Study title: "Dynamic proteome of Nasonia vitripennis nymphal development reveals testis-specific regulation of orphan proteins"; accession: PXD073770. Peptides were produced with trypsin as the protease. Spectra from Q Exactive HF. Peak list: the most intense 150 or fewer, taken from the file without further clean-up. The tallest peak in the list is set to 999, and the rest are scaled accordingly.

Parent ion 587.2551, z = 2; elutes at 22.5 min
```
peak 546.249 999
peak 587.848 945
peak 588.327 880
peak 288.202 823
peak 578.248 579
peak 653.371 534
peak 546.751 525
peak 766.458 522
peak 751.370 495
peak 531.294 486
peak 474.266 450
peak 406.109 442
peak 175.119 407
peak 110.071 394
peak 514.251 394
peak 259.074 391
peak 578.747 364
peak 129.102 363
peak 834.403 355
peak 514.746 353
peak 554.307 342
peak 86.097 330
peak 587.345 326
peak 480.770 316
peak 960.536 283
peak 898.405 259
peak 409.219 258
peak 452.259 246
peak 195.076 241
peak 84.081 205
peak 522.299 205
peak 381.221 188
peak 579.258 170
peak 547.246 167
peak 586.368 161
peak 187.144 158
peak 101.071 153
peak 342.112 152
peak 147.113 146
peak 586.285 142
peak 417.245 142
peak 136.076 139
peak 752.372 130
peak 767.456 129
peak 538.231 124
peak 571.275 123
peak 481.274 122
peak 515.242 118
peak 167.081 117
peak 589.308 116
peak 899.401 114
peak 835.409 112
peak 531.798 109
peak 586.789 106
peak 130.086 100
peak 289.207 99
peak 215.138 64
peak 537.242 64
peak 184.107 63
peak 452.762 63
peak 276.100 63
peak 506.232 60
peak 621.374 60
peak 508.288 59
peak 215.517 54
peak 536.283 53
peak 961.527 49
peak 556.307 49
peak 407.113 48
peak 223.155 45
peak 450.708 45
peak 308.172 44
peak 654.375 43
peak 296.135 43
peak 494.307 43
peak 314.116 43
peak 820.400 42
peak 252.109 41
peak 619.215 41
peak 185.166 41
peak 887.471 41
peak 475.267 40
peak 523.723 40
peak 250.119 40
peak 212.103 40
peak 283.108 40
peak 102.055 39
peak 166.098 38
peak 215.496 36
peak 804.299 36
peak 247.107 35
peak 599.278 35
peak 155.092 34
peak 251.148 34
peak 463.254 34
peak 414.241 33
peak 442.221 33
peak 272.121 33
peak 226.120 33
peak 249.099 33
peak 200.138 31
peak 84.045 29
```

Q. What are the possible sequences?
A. QM[Oxidation]M[Oxidation]YNGELR
Posterior probability: 99%

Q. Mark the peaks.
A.
| m/z | ion |
|---|---|
| 84.045 | Imm-E-H2O |
| 86.097 | Imm-L/I |
| 101.071 | a_1 |
| 102.055 | Imm-E |
| 136.076 | Imm-Y |
| 175.119 | y_1 |
| 212.103 | b_2-CH4SO |
| 259.074 | b_2-NH3 |
| 276.100 | b_2 |
| 288.202 | y_2 |
| 289.207 | y_2 M+1 |
| 406.109 | b_3-NH3 |
| 407.113 | b_3-NH3 M+1 |
| 417.245 | y_3 |
| 474.266 | y_4 |
| 475.267 | y_4 M+1 |
| 578.248 | prec-H2O++ |
| 578.747 | prec-H2O++ M+1 |
| 751.370 | y_6 |
| 752.372 | y_6 M+1 |
| 834.403 | y_7-CH4SO |
| 835.409 | y_7-CH4SO M+1 |
| 898.405 | y_7 |
| 899.401 | y_7 M+1 |
Probably mixed in: ITGHLVHELR (2+), giving b_2 215.138, b_4 409.219, b_5 522.299, y_4 554.307, b_6 621.374, y_5 653.371, y_6 766.458, b_8 887.471, y_8 960.536